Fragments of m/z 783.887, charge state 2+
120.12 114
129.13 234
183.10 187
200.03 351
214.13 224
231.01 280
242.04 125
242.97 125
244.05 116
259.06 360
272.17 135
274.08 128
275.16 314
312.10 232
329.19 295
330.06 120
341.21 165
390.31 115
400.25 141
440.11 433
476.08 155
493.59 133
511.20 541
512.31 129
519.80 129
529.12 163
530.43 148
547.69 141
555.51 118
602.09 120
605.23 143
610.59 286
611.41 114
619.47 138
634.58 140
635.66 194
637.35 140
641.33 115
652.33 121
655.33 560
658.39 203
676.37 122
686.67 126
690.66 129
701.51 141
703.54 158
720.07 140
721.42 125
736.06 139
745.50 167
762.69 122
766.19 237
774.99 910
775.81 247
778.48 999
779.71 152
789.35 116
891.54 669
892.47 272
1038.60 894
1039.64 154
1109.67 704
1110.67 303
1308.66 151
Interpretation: EEAQAFLGTTEDKK
Confidence: 99%
PTMs: none
Elemental formula: C67H107N17O26
Intensity explained: 55%
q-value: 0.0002
Observed mass: 1565.759 Da
Residues whose order the peaks leave open: T9-E11
Matched peaks: immonium F 120.12; y(1)-H2O 129.13; b(2) 259.06; y(2) 275.16; b(3)-H2O 312.10; y(3) 390.31; b(5)-H2O 511.20; y(9)++ 519.80; y(10)++ 555.51; y(11)++ 619.47; y(12)++ 655.33; b(6)-H2O 658.39; b(6) 676.37; y(6) 721.42; prec-H2O++ 774.99; y(7) 778.48; b(7) 789.35; y(8) 891.54; y(8) iso1 892.47; y(9) 1038.60; y(9) iso1 1039.64; y(10) 1109.67; y(10) iso1 1110.67; y(12) 1308.66

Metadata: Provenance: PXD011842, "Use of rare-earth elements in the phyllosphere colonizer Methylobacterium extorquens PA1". Species of origin: Methylorubrum extorquens PA1. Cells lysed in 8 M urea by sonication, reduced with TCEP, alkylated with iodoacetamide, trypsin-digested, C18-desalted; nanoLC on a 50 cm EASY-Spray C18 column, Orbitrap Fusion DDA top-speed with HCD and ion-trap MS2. Sample conditions: strain: PA1; material: bacterial cells. Enzyme used for proteolysis: trypsin. Fragment spectra were generated by HCD and measured on Orbitrap Fusion. Low-resolution MS/MS; allow 0.5 m/z on fragment masses.